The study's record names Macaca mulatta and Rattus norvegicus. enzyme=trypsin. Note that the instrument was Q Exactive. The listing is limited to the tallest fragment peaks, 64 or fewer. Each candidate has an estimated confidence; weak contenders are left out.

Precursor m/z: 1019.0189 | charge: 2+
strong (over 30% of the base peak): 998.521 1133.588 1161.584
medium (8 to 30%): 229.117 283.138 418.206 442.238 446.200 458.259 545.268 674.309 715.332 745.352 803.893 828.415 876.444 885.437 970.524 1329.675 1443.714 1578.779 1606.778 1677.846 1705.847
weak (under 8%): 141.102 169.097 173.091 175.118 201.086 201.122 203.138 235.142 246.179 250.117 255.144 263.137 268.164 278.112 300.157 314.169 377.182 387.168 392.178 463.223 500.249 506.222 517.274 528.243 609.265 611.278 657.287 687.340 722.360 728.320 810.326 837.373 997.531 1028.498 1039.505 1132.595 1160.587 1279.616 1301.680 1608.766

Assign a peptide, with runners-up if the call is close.
GRLDSGQ[Deamidated]LGLYPANYVEAI (confidence 95%)

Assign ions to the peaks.
PA-CO internal (141.10) | PA internal (169.10) | EA-CO internal (173.09) | EA internal (201.09) | LD-CO internal (201.12) | y2 (203.14) | LD internal (229.12) | YV-CO internal (235.14) | NY-CO internal (250.12) | YV internal (263.14) | NY internal (278.11) | PAN internal (283.14) | y3-H2O (314.17) | NYV internal (377.18) | YVE internal (392.18) | b4 (442.24) | YPAN internal (446.20) | NYVE internal (506.22) | PANYV internal (545.27) | PANYVE internal (674.31) | a7 (687.34) | b7 (715.33) | b14²⁺ (722.36) | b15²⁺ (803.89) | b8 (828.42) | y8 (876.44) | b9 (885.44) | a10 (970.52) | b10 (998.52) | y9 (1039.51) | a11 (1133.59) | b11 (1161.58) | a13 (1301.68) | b13 (1329.68) | b14 (1443.71) | a15 (1578.78) | b15 (1606.78) | a16 (1677.85) | b16 (1705.85)

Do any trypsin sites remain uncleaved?
The number of missed sites is 1: after R2.

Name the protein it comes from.
Protein kinase C and casein kinase substrate in neurons protein 1 (Pacsin1, Q9Z0W5, Rattus norvegicus), residues 423 to 441; the same sequence is also encoded elsewhere (other genes: 1).